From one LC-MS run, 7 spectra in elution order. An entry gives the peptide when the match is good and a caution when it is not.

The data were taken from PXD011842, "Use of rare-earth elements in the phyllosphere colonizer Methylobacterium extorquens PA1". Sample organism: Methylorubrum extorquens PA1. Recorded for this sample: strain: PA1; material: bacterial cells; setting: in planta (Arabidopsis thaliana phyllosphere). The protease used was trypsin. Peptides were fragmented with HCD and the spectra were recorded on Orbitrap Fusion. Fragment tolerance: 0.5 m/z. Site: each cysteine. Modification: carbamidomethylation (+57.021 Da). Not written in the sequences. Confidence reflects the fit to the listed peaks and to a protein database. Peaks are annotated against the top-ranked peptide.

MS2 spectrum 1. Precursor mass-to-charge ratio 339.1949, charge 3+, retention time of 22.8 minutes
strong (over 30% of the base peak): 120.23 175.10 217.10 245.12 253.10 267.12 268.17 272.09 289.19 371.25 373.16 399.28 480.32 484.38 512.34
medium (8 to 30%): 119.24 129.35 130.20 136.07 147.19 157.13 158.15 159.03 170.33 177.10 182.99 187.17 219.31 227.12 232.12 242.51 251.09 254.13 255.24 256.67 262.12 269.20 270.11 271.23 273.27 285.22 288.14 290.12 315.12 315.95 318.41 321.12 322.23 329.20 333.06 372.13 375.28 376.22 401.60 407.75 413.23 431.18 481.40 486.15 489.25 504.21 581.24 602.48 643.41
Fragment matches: 175.10 y1, 272.09 y2, 373.16 y3, 504.21 y4, 270.11 b2, 399.28 b3, 512.34 b4, 256.67 b4^2, 643.41 b5, 322.23 b5^2, 371.25 a3, 253.10 y4^2 or b2-NH3
Hits:
1) IREIMTPR, 85%
Formula: C43H78N14O12S
Theoretical neutral mass: 1014.5644 Da
Bonds covered: 6 of 7
Stretches of unproven order: I1-R2

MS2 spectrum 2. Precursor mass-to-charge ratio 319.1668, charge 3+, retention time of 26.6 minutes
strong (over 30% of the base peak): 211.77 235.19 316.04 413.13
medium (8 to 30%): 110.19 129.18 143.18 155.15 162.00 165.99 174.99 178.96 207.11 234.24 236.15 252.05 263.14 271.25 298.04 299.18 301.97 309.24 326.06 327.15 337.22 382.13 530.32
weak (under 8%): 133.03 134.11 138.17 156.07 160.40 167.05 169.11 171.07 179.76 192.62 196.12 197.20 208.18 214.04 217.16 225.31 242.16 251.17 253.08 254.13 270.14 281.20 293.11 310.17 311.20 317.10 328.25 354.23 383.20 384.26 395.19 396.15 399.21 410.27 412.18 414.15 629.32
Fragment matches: 178.96 y1, 316.04 y2, 413.13 y3, 242.16 b2, 412.18 b4, 298.04 y2-H2O, 263.14 b5-H2O^2, 271.25 a3, 207.11 y3^2 or b4^2, 110.19 imm(H), 414.15 y3 13C
Hits:
1) LKGLMPHC, 95%
Formula: C41H70N12O10S2
Theoretical neutral mass: 954.4779 Da
Bonds covered: 5 of 7
Protein's organism: Methylorubrum extorquens
Stretches of unproven order: L1-K2, G3-L4

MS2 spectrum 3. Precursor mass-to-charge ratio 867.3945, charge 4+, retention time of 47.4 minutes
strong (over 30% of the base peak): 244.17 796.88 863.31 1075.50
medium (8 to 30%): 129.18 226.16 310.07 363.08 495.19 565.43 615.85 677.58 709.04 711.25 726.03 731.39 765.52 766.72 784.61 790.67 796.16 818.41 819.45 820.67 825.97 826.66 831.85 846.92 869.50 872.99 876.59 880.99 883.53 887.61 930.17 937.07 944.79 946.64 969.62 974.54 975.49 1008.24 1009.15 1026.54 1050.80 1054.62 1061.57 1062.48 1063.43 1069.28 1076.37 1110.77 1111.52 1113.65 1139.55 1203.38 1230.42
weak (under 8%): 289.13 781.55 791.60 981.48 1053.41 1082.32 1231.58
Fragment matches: no ion series assigned
Hits: no peptide assigned

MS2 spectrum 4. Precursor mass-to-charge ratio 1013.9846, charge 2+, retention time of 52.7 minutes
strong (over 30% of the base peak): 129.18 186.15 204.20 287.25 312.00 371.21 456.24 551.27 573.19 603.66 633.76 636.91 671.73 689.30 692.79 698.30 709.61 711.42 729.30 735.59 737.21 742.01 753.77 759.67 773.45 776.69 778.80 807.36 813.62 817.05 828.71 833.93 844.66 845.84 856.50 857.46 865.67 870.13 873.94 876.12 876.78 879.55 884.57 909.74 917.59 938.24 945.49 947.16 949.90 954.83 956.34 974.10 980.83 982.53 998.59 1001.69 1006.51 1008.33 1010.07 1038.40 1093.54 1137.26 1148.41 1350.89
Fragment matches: no ion series assigned
Hits: unidentified

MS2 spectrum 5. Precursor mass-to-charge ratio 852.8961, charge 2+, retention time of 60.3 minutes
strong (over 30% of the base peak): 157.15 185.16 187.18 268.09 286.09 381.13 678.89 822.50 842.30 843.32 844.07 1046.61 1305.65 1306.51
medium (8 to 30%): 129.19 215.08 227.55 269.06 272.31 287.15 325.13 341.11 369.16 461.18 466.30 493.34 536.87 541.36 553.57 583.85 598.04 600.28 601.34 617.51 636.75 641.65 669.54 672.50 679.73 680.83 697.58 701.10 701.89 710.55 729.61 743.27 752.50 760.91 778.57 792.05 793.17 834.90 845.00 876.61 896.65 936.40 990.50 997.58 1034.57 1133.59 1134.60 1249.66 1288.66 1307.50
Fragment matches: no ion series assigned
Hits: none found

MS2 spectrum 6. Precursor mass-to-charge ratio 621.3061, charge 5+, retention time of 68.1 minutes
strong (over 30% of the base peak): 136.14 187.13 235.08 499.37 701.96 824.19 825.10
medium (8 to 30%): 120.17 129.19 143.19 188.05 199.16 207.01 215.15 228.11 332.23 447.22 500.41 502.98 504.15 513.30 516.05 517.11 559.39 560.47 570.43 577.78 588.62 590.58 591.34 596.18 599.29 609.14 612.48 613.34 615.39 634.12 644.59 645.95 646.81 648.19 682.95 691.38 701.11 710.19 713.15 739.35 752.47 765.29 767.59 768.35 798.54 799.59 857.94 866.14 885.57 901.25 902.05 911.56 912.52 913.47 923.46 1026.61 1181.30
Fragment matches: no ion series assigned
Hits: unidentified

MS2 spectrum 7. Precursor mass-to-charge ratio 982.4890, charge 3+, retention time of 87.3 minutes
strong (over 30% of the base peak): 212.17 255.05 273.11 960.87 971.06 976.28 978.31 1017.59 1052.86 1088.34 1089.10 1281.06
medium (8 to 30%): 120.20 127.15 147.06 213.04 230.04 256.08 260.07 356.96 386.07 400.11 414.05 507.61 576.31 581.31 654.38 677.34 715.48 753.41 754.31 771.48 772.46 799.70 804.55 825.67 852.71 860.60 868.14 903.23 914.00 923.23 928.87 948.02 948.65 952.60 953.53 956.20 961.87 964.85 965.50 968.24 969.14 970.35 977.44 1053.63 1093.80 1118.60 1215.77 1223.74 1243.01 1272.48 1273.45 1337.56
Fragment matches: no ion series assigned
Hits: unidentified